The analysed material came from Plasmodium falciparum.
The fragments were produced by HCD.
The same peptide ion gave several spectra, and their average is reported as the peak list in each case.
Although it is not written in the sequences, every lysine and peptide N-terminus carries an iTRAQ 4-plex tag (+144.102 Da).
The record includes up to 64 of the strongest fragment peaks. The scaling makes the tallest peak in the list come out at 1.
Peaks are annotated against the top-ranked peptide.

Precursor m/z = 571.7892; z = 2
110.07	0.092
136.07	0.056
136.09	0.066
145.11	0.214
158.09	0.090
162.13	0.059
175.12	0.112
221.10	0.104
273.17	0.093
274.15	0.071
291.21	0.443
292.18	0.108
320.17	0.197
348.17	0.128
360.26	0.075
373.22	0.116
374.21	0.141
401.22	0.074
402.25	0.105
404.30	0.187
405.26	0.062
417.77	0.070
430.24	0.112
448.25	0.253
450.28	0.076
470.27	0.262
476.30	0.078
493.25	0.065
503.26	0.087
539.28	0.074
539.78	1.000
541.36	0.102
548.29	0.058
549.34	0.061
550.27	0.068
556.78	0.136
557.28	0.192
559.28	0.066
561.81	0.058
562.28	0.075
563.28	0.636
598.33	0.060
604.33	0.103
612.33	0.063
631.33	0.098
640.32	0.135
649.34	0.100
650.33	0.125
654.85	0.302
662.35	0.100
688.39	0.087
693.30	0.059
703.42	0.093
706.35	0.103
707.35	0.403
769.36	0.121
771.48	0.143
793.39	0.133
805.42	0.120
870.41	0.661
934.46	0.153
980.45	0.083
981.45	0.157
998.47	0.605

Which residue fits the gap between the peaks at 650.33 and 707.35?
The spacing of 57.02 matches glycine (G), whose residue mass is 57.02.

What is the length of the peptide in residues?
Residues: 8.

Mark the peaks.
136.07  imm Y
145.11  intact tag
158.09  y1-NH3
175.12  y1
273.17  b1
374.21  y3
493.25  b3
503.26  y4
563.28  p-NH3²⁺
612.33  a4
640.32  b4
650.33  y5
707.35  y6
769.36  b5
870.41  y7

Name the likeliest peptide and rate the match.
QYGFEQAR 99%

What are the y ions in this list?
y1, y3, y4, y5, y6 and y7.

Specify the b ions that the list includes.
b1, b3, b4 and b5.